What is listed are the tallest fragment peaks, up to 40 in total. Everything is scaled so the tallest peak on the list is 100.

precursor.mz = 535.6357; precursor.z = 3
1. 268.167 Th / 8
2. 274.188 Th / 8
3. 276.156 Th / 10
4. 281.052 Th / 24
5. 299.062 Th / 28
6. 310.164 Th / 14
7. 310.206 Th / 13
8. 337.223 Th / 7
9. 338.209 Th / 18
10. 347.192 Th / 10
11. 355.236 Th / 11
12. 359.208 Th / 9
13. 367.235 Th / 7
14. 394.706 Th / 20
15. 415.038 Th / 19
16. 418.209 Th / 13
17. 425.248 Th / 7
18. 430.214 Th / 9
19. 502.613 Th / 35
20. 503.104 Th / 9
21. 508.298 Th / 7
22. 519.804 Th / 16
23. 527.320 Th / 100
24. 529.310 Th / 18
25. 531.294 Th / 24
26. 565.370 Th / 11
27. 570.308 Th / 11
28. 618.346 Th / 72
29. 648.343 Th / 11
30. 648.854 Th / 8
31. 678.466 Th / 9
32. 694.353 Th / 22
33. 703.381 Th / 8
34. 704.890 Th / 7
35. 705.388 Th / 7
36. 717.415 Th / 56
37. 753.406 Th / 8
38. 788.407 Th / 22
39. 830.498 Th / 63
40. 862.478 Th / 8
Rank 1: VPLVGHTIPHEVLGH
Probability correct: 85%
Modified residues: none
Share of listed intensity explained: 17%
Cleavages seen: 6 of 14
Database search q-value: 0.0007
From protein: Small ribosomal subunit protein uS5 (rpsE, Q1D758)
Position in protein: 75-89
Protein's organism: Myxococcus xanthus
Order not fixed by the main ion series: V4-G5, H6-I8, P9-E11, V12-H15
Fragment matches:
394.706  y7++
425.248  y4
502.613  y14+++
570.308  y10++
648.343  y12++
704.890  y13++
705.388  y13++ isotope
753.406  y14++
788.407  y7

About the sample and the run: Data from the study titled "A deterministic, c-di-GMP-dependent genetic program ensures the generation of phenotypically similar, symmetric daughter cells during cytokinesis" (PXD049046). Organism: Myxococcus xanthus. Experimental condition: material: cells; treatment: biotin 100 µM and cephalexin 35 µg/ml; time: 4 h; medium: 1% CTT liquid medium; extract: streptavidin enrichment of biotinylated proteins, on-bead tryptic digest. Digest: trypsin. Spectra were recorded on Orbitrap Exploris 480 using HCD fragmentation.